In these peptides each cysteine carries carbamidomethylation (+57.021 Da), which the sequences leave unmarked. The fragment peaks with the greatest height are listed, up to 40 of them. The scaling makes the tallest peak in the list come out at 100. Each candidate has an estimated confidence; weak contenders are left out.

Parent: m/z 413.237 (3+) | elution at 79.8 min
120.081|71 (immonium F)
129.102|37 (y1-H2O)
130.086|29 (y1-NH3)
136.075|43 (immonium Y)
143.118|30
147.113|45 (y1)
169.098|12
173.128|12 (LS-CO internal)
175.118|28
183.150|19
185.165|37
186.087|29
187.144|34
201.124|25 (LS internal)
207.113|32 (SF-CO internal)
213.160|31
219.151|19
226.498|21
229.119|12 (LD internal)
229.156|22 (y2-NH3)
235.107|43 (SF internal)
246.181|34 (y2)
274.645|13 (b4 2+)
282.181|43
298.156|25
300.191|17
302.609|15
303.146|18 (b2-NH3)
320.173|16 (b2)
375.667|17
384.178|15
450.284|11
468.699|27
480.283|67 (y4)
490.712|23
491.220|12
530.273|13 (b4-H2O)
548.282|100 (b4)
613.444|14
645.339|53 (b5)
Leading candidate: YRLDPLSFVK (very high)
Formula: C59H92N14O15
Calculated mass: 1236.6867 Da
Matched intensity: 59%
Bond coverage: 6 of 9
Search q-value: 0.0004
Measured neutral mass: 1236.689 Da

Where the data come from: Organism of origin: Sporothrix sp. Cleaved with trypsin. The spectra come from Orbitrap Exploris 480, and fragmentation was by HCD.